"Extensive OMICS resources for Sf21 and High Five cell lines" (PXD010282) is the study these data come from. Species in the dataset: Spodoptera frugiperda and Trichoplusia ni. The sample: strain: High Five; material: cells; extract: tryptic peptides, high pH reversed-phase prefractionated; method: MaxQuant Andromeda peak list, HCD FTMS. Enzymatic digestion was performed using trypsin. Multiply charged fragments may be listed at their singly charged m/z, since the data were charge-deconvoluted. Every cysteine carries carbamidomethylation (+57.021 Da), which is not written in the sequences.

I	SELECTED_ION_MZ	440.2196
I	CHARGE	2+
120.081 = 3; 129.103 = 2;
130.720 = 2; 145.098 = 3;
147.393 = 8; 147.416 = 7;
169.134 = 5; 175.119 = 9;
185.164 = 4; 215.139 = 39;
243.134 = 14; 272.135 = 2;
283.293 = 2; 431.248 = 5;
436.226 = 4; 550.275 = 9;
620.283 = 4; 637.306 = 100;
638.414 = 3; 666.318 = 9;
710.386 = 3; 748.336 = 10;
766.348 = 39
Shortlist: {"LESNFNR": "99%"}
Formula: C37H58N12O13; Theoretical neutral mass: 878.4246 Da; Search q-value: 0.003; Neutral mass: 878.425 Da; Residues the ladder does not order: F5-N6
Peak identities: 637.306 -> y5; 766.348 -> y6; 215.139 -> a2; 243.134 -> b2; 748.336 -> y6-18; 175.119 -> y1; 550.275 -> y4; 620.283 -> y5-17; 436.226 -> y3; 120.081 -> immonium F; 272.135 -> y2-17